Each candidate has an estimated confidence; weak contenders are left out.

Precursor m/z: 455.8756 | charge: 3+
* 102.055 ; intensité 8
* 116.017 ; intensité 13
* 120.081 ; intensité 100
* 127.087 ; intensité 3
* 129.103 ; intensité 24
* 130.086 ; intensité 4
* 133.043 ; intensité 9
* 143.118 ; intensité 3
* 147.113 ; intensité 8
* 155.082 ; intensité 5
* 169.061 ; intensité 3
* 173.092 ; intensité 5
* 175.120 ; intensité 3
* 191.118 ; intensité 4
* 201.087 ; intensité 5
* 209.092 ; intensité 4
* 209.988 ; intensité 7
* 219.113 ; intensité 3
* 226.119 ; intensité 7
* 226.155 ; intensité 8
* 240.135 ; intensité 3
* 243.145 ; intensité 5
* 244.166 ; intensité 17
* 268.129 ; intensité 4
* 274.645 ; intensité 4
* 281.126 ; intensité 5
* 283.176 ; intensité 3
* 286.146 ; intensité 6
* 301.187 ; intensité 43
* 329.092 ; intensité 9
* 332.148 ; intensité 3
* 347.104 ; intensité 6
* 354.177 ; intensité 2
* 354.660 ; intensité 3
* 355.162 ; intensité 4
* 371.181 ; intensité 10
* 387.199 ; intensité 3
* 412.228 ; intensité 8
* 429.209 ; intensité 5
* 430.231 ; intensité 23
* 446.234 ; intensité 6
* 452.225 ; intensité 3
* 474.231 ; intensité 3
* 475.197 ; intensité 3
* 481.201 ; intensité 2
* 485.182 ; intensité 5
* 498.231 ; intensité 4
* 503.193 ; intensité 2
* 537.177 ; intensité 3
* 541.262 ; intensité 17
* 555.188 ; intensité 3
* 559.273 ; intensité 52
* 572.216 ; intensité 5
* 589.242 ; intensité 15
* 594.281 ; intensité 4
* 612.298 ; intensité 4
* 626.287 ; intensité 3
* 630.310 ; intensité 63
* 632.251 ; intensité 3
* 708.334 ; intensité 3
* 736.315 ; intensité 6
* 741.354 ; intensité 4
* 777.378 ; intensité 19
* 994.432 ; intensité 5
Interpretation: NKEGC(cam)FAEEGPK
Assignment confidence: high
Lower-ranked matches: none close
Mods: carbamidomethylation on C5
Molecular formula: C57H88N16O21S
Theoretical neutral mass: 1364.6031 Da
Intensity explained: 80%
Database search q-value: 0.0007
Measured neutral mass: 1364.605 Da
Peak assignments:
147.11  y1
244.17  y2
301.19  y3
430.23  y4
559.27  y5
630.31  y6
777.38  y7
994.43  y9
332.15  y9^3+
626.29  y11^2+
243.15  b2
429.21  b4
589.24  b5
736.32  b6
129.10  y1-H2O
130.09  y1-NH3
226.16  y2-H2O
283.18  y3-H2O
541.26  y5-H2O
612.30  y6-H2O
226.12  b2-NH3
354.18  b3-H2O
355.16  b3-NH3
572.22  b5-NH3
127.09  internal GP-CO
155.08  internal GP
173.09  internal AE-CO
191.12  internal FA-CO
201.09  internal AE
219.11  internal FA
329.09  internal EGC(cam)-H2O
347.10  internal EGC(cam)
475.20  internal KEGC(cam)
102.06  E immonium
120.08  F immonium
133.04  C(cam) immonium

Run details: The analysed material came from Ursus arctos arctos. Experimental condition: material: blood plasma (EDTA); extract: 50K MWCO filter permeate. The proteins underwent trypsin digestion. These are HCD spectra acquired on Q Exactive HF.